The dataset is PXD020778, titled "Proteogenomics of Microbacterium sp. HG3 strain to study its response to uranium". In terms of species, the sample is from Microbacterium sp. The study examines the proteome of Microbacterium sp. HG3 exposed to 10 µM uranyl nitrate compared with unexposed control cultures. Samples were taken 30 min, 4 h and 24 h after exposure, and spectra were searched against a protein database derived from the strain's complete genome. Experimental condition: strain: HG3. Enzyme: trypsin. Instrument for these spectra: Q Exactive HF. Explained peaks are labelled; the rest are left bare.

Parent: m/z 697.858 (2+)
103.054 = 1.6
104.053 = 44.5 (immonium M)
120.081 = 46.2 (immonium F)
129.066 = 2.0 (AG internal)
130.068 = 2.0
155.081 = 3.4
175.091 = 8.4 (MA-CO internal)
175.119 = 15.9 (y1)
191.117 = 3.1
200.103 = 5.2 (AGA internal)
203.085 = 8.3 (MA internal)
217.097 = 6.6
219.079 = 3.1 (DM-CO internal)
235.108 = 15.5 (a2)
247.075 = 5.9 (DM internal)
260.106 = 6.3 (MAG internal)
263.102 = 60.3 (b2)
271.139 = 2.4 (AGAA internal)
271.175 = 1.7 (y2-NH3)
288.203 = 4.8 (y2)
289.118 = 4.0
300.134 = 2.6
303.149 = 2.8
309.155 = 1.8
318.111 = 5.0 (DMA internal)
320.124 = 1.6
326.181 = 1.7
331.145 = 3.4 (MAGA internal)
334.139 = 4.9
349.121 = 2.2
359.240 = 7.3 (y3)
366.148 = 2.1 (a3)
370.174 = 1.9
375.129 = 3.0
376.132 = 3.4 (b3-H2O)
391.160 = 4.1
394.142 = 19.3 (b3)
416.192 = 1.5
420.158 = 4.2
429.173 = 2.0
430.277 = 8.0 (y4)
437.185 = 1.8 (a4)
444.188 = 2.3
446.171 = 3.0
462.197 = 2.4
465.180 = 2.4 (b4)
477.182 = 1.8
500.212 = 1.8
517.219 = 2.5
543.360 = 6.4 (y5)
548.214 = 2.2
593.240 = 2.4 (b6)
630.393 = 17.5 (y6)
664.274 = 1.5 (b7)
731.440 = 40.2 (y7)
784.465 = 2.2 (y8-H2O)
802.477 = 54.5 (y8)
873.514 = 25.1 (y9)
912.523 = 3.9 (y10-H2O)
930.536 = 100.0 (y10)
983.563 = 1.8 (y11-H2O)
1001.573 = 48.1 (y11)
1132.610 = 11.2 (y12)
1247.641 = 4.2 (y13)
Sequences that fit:
#1 FDMAGAATSLAAIR (0.50)
#2 FDMAGAATSLAALR (0.50)
I/L variants: identical fragment masses.
Measured neutral mass: 1393.701 Da